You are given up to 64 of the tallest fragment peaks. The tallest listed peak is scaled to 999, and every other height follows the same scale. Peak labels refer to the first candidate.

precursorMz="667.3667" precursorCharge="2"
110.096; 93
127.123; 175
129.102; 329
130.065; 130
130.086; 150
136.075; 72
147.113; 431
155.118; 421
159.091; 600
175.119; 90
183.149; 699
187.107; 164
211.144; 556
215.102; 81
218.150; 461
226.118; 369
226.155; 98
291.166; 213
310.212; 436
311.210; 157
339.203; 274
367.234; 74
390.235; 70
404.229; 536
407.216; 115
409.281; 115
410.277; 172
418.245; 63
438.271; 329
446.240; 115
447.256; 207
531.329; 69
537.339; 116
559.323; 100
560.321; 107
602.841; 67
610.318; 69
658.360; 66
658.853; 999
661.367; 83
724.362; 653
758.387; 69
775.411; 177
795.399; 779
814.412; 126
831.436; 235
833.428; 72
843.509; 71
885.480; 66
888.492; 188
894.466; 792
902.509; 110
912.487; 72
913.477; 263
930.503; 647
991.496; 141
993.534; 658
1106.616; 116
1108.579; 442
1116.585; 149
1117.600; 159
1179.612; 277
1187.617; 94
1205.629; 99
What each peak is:
658.853  precursor-17^2
930.503  b(9)
159.091  imm W
404.229  y(3)
218.150  y(2)
1108.579  y(10)
147.113  y(1)
155.118  b(1)
129.102  y(1)-18
1179.612  y(11)
913.477  b(9)-17
831.436  b(8)
888.492  y(8)
775.411  y(7)
127.123  a(1)
130.086  y(1)-17
1116.585  b(10)
814.412  b(8)-17
407.216  b(8)-18^2
446.240  b(4)
902.509  a(9)
560.321  y(5)
559.323  b(5)
226.155  b(2)
1187.617  b(11)
661.367  y(6)
912.487  b(9)-18
136.075  imm Y
758.387  y(7)-17
531.329  a(5)
658.360  precursor-18^2
418.245  a(4)
Likeliest peptide: [+26.0157]-KAGYLNTGVWAK
Assignment confidence: fairly confident
Mods: an acetaldehyde adduct on the N-terminus; Error: -0.1 ppm; Matched intensity: 49%; Cleavages seen: 10 of 11; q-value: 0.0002; Protein match: Phosphoserine aminotransferase (serC, A0A2D3L5L3); Residues: 90-101; Neutral mass: 1332.719 Da; Stretches of unproven order: G3-Y4

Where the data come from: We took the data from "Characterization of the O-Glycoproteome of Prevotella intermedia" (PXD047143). The sample comes from Prevotella intermedia ATCC 25611 = DSM 20706. Conditions of this sample: strain: ATCC 25611. Cleaved with trypsin. Data acquired on Orbitrap Fusion Lumos.